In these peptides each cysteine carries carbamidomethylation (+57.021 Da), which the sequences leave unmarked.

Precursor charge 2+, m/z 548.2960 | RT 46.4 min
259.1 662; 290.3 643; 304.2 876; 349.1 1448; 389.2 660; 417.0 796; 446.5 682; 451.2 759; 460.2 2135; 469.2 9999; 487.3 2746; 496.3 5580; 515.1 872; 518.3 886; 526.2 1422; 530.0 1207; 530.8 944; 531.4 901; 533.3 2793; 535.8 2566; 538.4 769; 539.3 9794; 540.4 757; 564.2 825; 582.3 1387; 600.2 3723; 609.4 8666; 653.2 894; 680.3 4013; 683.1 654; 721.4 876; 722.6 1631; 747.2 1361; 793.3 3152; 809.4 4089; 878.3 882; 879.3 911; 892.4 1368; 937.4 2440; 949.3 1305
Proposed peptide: SAQSILFMAK
P(correct): 0.99
PTMs: none
Elemental formula: C49H82N12O14S
Calculated monoisotopic mass: 1094.5794 Da
Explained intensity: 63%
Bonds covered: 8 of 9
Protein match: Serine protease inhibitor A3K (Serpina3k, P07759)
Residues: 404-413
Protein's organism: Mus musculus
Neutral mass: 1094.577 Da
Order not fixed by the main ion series: S1-A2
Peak labels:
349.1  y3
496.3  y4
609.4  y5
722.6  y6
809.4  y7
937.4  y8
487.3  b5
600.2  b6
747.2  b7
878.3  b8
949.3  b9
582.3  b6-H2O
259.1  a3
469.2  y8^2 or b5-H2O
539.3  precursor-H2O^2

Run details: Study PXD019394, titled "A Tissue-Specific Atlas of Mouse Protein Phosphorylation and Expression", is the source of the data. The sample was obtained from Mus musculus. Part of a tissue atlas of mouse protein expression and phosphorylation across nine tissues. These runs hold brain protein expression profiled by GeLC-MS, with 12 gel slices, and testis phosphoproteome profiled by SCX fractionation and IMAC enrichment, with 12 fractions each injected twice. Recorded for this sample: run type: fraction series; material: testis; extract: phosphopeptides, SCX-IMAC enrichment; fraction: 8. Cleavage enzyme: trypsin. Mass spectrometer LTQ Orbitrap, fragmentation CID. The fragment scans are low resolution (about ±0.5 m/z).